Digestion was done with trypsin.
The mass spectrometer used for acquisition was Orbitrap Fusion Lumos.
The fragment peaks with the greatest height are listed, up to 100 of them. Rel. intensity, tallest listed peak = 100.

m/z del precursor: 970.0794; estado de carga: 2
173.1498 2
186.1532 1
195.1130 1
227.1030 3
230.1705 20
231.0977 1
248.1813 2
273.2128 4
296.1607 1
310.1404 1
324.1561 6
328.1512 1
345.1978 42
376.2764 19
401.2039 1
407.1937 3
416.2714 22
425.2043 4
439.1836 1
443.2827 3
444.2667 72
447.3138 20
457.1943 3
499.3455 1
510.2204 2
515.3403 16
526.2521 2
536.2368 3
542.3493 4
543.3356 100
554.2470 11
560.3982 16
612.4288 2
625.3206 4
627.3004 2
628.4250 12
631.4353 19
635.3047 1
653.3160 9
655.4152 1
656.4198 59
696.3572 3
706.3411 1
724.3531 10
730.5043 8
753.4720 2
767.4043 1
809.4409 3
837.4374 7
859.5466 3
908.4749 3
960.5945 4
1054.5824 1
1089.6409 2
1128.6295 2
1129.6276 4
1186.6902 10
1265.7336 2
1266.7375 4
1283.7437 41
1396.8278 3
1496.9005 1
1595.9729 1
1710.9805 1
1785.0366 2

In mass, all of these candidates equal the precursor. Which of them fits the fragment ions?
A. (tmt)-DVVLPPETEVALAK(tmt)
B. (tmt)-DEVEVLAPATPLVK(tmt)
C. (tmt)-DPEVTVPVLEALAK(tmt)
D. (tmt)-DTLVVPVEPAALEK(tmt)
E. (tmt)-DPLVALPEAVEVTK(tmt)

Result: A, (tmt)-DVVLPPETEVALAK(tmt).

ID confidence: 99%
Marked peaks: [(376.2764, "y1"), (447.3138, "y2"), (560.3982, "y3"), (631.4353, "y4"), (730.5043, "y5"), (859.5466, "y6"), (960.5945, "y7"), (1089.6409, "y8"), (1186.6902, "y9"), (1283.7437, "y10"), (1396.8278, "y11"), (345.1978, "b1"), (444.2667, "b2"), (543.3356, "b3"), (656.4198, "b4"), (753.4720, "b5"), (1265.7336, "y10-H2O"), (416.2714, "a2"), (515.3403, "a3"), (628.4250, "a4"), (195.1130, "PP internal"), (227.1030, "PE internal"), (231.0977, "ET internal"), (310.1404, "PET-H2O internal"), (324.1561, "PPE internal"), (328.1512, "PET internal"), (401.2039, "TEVA internal"), (425.2043, "PPET internal"), (457.1943, "PETE internal"), (554.2470, "PPETE internal"), (627.3004, "PETEVA internal"), (653.3160, "PPETEV internal"), (230.1705, "cleaved tag")]